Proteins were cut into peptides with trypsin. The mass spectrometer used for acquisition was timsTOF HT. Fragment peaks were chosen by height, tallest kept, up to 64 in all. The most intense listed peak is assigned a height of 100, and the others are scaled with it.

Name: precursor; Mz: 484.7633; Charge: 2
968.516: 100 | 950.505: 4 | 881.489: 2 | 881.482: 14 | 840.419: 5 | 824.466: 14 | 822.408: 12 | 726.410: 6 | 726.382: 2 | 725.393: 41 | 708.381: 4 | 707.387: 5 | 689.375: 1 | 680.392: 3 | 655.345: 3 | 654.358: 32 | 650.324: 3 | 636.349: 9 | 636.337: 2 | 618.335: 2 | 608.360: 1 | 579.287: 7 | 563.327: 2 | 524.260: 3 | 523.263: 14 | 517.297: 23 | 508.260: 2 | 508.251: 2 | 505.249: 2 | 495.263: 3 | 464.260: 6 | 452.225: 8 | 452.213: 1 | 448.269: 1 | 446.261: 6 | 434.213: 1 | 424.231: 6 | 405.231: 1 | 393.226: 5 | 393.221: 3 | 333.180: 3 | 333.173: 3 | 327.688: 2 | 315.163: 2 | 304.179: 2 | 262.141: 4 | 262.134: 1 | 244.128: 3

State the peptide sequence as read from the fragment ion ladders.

Taking the precursor at m/z 484.7633 with its charge of 2+, we get a neutral mass of 967.512 Da.

For the y series, read from the C-terminus and start from water plus a proton (19.018):
y2 262.141: +243.123 = a gap that may be D + K, or R + S (this step gives no order)
y3 333.180: +71.039 = A
y4 446.261: +113.081 = L/I
y5 517.297: +71.036 = A
y6 654.358: +137.061 = H
y7 725.393: +71.035 = A
y8 824.466: +99.073 = V
y9 881.482: +57.016 = G
The last y ion falls 87.04 short of MH+, which corresponds to S

Beginning at a proton (1.007), read the b ions from the N-terminus:
b ion 244.128: +243.121 = a gap that may be D + K, or G + W, or R + S (this step gives no order)
b ion 315.163: +71.035 = A
b ion 452.225: +137.062 = H
b ion 523.263: +71.038 = A
b ion 636.349: +113.086 = L/I
b ion 707.387: +71.038 = A
b ion 822.408: +115.021 = D
The last b ion falls 128.10 short of MH+ minus water, which corresponds to K

Match: SGVAHALADK, calculated mass 967.509 Da. The mass differences alone cannot distinguish L from I.

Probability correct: 0.99
Assignments: b3 = 244.13, b6^2 = 262.13, y2 = 262.14, b4 = 315.16, y6^2 = 327.69, y3 = 333.18, internal AHAL = 393.23, a5 = 424.23, b5-H2O = 434.21, y4 = 446.26, b5 = 452.23, b6-H2O = 505.25, y5 = 517.30, b6 = 523.26, b7-H2O = 618.34, b7 = 636.35, y6 = 654.36, b8-H2O = 689.38, b8 = 707.39, y7-NH3 = 708.38, y7 = 725.39, b9 = 822.41, y8 = 824.47, y9 = 881.48, precursor = 968.52